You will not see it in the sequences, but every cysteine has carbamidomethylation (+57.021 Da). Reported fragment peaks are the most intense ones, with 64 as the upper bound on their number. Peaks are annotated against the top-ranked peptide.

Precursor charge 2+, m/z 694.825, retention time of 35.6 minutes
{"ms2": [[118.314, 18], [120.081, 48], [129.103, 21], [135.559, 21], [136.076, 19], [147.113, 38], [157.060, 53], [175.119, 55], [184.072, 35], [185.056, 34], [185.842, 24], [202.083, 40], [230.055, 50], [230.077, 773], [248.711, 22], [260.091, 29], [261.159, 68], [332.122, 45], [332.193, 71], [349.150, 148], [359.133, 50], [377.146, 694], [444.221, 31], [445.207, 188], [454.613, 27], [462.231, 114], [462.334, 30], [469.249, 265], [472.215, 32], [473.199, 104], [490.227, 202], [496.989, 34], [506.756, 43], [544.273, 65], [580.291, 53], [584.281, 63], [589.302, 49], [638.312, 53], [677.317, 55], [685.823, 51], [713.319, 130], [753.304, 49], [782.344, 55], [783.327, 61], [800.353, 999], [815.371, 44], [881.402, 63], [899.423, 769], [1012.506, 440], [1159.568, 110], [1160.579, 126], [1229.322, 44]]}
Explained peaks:
* 120.081 = imm F
* 129.103 = y1-H2O
* 147.113 = y1
* 202.083 = a2
* 230.077 = b2
* 261.159 = int(FL)
* 332.193 = y3
* 349.150 = a3
* 359.133 = b3-H2O
* 377.146 = b3
* 469.249 = y4
* 472.215 = b4-H2O
* 473.199 = b4-NH3
* 490.227 = b4
* 506.756 = y9++
* 580.291 = y10++
* 584.281 = y5
* 589.302 = b5
* 685.823 = parent-H2O++
* 713.319 = y6
* 782.344 = y7-H2O
* 783.327 = y7-NH3
* 800.353 = y7
* 881.402 = y8-H2O
* 899.423 = y8
* 1012.506 = y9
* 1159.568 = y10
* 1160.579 = y10 isotope
Likeliest peptide: N(+0.98)NFLVSEDHGQK
Match confidence: tentative, 50%
Alternative assignments: NN(+0.98)FLVSEDHGQK - tentative, 50%
Observed mass: 1387.635 Da

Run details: Species sampled: Homo sapiens. Peptides were produced with trypsin as the protease. The spectra were recorded with HCD fragmentation.